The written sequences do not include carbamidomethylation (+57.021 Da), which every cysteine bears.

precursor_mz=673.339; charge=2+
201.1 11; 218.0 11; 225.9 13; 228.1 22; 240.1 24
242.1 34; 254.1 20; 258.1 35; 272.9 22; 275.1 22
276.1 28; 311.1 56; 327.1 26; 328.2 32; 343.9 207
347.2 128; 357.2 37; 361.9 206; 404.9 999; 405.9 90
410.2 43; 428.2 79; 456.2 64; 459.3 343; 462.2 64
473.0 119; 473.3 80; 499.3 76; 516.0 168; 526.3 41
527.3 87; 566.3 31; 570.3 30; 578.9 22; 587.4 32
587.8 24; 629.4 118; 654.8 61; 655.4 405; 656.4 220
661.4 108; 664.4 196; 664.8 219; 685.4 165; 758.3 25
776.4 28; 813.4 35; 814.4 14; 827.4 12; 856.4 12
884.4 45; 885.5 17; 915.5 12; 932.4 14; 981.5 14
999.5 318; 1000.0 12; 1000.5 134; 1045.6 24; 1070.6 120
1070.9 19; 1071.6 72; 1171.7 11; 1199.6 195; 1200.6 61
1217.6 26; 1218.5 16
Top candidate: ATQIRDQADAEK - 0.99
Elemental formula: C54H92N18O22; Monoisotopic mass: 1344.6634 Da; Explained intensity: 28%; Bonds covered: 9 of 11; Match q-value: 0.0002; From protein: Protein HflC (BAE27_14620, A0A1E7YJD1); Location: 203-214; Taxon: Acidithiobacillus caldus; Precursor neutral mass: 1344.663 Da
Fragment matches: {"258.1": "y2-H2O", "276.1": "y2", "347.2": "y3", "462.2": "y4", "570.3": "b5", "587.4": "y10++", "661.4": "y6", "664.4": "prec-H2O++", "685.4": "b6", "758.3": "y7-H2O", "776.4": "y7", "813.4": "b7", "814.4": "b7 isotope", "884.4": "b8", "885.5": "b8 isotope", "981.5": "b9-H2O", "999.5": "b9", "1045.6": "y9", "1070.6": "b10", "1199.6": "b11", "1200.6": "b11 isotope"}

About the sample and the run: Sample source (organism): Acidithiobacillus caldus. The sample: material: planktonic cells. Enzyme: trypsin. The peptides were measured on LTQ Orbitrap Elite. Expect fragment mass errors of up to 0.5 m/z.